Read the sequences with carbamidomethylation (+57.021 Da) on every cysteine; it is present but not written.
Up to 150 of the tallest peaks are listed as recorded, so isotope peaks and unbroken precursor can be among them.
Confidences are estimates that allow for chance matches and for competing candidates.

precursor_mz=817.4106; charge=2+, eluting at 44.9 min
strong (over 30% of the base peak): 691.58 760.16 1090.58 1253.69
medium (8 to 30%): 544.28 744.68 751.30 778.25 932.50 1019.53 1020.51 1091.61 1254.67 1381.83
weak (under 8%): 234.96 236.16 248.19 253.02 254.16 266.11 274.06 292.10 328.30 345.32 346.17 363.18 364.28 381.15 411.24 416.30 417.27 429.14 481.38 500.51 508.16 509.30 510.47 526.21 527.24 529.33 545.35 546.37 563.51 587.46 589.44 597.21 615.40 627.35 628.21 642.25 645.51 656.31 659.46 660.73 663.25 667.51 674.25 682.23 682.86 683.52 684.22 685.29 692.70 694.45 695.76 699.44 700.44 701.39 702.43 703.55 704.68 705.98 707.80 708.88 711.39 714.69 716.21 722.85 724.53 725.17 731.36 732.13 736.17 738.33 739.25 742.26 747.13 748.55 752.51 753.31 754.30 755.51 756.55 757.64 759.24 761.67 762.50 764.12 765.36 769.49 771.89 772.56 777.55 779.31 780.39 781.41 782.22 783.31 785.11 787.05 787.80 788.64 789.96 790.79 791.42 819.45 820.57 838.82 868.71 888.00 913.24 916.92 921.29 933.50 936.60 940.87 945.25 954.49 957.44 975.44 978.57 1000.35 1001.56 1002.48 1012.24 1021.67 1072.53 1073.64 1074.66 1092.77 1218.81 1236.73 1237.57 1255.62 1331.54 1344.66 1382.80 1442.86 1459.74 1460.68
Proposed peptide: DHKYASLCNELKR
Confidence in the match: almost certain, 99%
PTMs: only the fixed ones; Calculated mass: 1632.8042 Da; Mass error: +1.5 ppm; Bonds covered: 10 of 12; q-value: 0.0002; Source protein: Acetyl-CoA carboxylase (cut6, P78820); Taxon: Schizosaccharomyces pombe; Order not shown by the fragments: N9-E10, L11-K12
Interpreted peaks: 253.02 is b2, 363.18 is b3-H2O, 381.15 is b3, 416.30 is y3, 417.27 is y3 isotope, 526.21 is b4-H2O, 544.28 is b4, 597.21 is b5-H2O, 615.40 is b5, 627.35 is y10++, 659.46 is y5, 691.58 is y11++, 702.43 is b6, 703.55 is b6 isotope, 760.16 is y12++, 819.45 is y6, 820.57 is y6 isotope, 932.50 is y7, 933.50 is y7 isotope, 1019.53 is y8, 1020.51 is y8 isotope, 1073.64 is y9-NH3, 1074.66 is y9-NH3 isotope, 1090.58 is y9, 1091.61 is y9 isotope, 1236.73 is y10-NH3, 1237.57 is y10-NH3 isotope, 1253.69 is y10, 1254.67 is y10 isotope, 1381.83 is y11, 1382.80 is y11 isotope, 1459.74 is b12, 1460.68 is b12 isotope

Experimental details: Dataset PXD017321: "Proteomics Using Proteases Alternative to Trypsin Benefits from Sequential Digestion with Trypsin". In terms of species, the sample is from Schizosaccharomyces pombe OY26. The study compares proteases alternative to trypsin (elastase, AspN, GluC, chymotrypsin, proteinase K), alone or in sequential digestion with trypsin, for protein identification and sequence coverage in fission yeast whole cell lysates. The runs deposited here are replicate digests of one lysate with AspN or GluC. Conditions of this sample: strain: oy26; material: whole cell lysate; extract: in-gel digest with AspN. Enzymatic digestion was performed using Asp-N. Spectra were recorded on LTQ Orbitrap Elite using CID fragmentation. The fragment scans are low resolution (about ±0.5 m/z).